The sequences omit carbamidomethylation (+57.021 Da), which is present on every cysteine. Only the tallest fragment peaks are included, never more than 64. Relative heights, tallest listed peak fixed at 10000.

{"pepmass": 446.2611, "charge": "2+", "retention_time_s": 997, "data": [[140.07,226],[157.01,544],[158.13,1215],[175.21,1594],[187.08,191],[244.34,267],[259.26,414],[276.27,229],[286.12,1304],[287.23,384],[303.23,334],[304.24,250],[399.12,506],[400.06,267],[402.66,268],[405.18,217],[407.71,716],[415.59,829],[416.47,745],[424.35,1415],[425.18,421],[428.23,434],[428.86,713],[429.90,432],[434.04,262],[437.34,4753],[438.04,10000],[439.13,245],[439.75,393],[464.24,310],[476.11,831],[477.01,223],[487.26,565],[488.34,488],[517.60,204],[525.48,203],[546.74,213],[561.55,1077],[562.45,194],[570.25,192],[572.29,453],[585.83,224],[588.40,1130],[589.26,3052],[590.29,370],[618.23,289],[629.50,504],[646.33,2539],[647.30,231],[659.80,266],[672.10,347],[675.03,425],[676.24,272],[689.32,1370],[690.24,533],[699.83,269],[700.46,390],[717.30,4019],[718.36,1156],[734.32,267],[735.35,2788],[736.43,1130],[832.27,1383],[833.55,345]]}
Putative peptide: RFTALGAR (0.99)
Chemical formula: C39H66N14O10
Precursor mass error: -1.1 ppm
Matched intensity: 69%
Backbone bonds with an ion: 7 of 7
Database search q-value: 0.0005
Protein match: ATP-dependent zinc metalloprotease FtsH (ftsH, A0A2T5IPB1)
Position in protein: 215-222
Protein's organism: Trichococcus patagoniensis
Residues the ladder does not order: none
Interpreted peaks:
precursor-NH3++ 438.04
precursor-H2O++ 437.34
b7 717.30
b5 589.26
y7 735.35
b6 646.33
y1 175.21
a7 689.32
b2-H2O or y3-NH3 286.12
y1-NH3 158.13
b7 isotope 718.36
y6 588.40
y7 isotope 736.43
b4 476.11
y5 487.26
b5-NH3 572.29
b5 isotope 590.29
y3 303.23
b6 isotope 647.30
a2 276.27
b4 isotope 477.01
b3 405.18
y6-H2O 570.25

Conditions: The sample was prepared from Trichococcus patagoniensis. Conditions of this sample: strain: DSM 18806T; material: cells; treatment: growth at 30 °C; extract: French press lysate, in-gel tryptic digest; fraction: gel slice a. Protease used: trypsin. MS/MS on LTQ Orbitrap, fragmentation by CID. Fragment masses are of low resolution, good to about 0.5 m/z.